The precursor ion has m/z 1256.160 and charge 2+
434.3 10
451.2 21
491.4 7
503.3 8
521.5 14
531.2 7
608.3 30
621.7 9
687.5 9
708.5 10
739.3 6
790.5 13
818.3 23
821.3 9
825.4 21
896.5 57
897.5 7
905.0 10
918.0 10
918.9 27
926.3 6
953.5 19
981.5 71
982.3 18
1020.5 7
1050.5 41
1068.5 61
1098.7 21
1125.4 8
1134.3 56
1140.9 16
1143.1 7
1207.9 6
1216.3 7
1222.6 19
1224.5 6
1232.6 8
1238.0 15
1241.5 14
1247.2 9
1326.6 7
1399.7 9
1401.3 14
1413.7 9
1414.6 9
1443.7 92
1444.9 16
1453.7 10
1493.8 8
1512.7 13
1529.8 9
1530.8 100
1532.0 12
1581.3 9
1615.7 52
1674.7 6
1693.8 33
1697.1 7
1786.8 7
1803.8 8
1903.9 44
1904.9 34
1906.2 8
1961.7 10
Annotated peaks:
ion	m/z
y1 +K[+304.2071]	451.2
y4 +SAV	708.5
y6 +ST	896.5
y8 +SD	1098.7
y11 +PTF	1443.7
y12 +S	1530.8
y13 +Y	1693.8
y15 +PL	1903.9
b1 +[+304.2071]-E	434.3
b3 +SS	608.3
b5 +PL	818.3
b6 +Y	981.5
b7 +S	1068.5
b10 +PTF	1413.7
b12 +SD	1615.7
b14 +ST	1803.8
y12-H2O	1512.7
b2-H2O	503.3
b7-H2O	1050.5
b14-NH3	1786.8
a5	790.5
a6	953.5
a13	1674.7
parent-H2O 2+	1247.2
y6 M+1	897.5
b6 M+1	982.3
b10 M+1	1414.6
y11 M+1	1444.9
y12 M+1	1532.0
y15 M+1	1904.9
Peptide matches:
* [+304.2071]-ESSPLYSPTFSDSTSAVK[+304.2071] | 99%
PTMs: a TMTpro tag on the N-terminus and a TMTpro tag on K18; Elemental formula: C99[13C]14H177N21[15N]4O38; Monoisotopic mass: 2510.3037 Da; Explained intensity: 68%; Measured neutral mass: 2510.305 Da; Order not fixed by the main ion series: P4-L5, P8-F10, S11-D12, S13-T14, S15-V17

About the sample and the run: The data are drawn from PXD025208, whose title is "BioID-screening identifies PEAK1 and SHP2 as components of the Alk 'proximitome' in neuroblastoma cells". The sample was taken from Homo sapiens. Sample details: strain: neuroblastoma cell line expressing inducible ALK-BirA*; material: cells; extract: streptavidin pull-down of biotinylated proteins. Digestion enzyme: trypsin. Acquired on Orbitrap Fusion Lumos with CID. Fragments were measured at unit resolution, so match them within 0.5 m/z.